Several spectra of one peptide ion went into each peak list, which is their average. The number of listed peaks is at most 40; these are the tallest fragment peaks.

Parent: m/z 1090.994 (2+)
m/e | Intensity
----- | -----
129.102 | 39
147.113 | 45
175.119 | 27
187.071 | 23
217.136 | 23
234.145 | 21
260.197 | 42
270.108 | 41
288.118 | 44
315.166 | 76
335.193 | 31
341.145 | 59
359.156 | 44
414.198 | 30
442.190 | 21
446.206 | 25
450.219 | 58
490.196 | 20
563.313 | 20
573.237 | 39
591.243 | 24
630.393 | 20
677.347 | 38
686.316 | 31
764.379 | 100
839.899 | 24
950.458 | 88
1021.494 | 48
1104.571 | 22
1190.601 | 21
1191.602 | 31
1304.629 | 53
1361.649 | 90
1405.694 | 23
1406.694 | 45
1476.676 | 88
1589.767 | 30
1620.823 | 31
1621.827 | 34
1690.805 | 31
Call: GETAMTIN[+0.9840]GPWAWSN[+0.9840]IDTSK [99%]
PTMs: deamidation on N8 and deamidation on N15 | Elemental formula: C95H141N23O34S | Calculated mass: 2179.9732 Da | Matched intensity: 32% | Cleavages seen: 9 of 19 | Protein match: Maltose/maltodextrin-binding periplasmic protein (malE, P0AEX9) | Taxon: Escherichia coli | Order taken from the database: G1-E2, I7-I16
Peak annotations:
  129.102 y1-H2O
  147.113 y1
  187.071 b2
  234.145 y2
  270.108 b3-H2O
  288.118 b3
  335.193 y3
  341.145 b4-H2O
  359.156 b4
  450.219 y4
  490.196 b5
  573.237 b6-H2O
  591.243 b6
  686.316 b7-H2O

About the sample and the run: The sample analysed here came from Escherichia coli. For these spectra the fragmentation method was HCD.